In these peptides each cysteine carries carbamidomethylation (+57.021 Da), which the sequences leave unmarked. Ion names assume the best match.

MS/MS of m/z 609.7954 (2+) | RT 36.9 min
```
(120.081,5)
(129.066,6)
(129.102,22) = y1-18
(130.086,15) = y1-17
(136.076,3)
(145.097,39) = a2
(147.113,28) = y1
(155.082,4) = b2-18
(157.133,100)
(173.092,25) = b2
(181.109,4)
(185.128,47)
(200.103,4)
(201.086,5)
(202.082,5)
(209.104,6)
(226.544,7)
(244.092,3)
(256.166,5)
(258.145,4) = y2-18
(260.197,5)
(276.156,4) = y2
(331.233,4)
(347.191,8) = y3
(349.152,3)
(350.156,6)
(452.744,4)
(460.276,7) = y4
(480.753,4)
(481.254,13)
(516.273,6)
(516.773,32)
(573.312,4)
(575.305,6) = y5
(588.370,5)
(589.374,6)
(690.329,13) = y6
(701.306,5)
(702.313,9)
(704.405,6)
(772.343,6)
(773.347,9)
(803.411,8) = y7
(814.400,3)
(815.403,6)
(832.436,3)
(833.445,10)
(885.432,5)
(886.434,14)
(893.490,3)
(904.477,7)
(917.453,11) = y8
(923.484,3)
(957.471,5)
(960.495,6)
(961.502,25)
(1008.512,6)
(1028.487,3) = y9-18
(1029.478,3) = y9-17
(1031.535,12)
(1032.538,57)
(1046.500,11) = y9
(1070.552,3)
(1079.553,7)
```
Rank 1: TAENLDDIAEK
Estimated probability: 99%
Modifications: none
Formula: C50H83N13O22
Theoretical neutral mass: 1217.5776 Da
Mass error: -1.1 ppm
Bonds covered: 9 of 10
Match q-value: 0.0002
Protein's organism: Fervidobacterium pennivorans
Residues the ladder does not order: T1-A2

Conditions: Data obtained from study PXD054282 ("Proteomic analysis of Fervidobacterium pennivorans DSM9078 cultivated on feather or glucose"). Biological source: Fervidobacterium pennivorans DSM 9078. Conditions of this sample: strain: DSM 9078; genome: CP003260. Proteolysis was carried out with trypsin. The mass spectrometer used for acquisition was Orbitrap Exploris 480.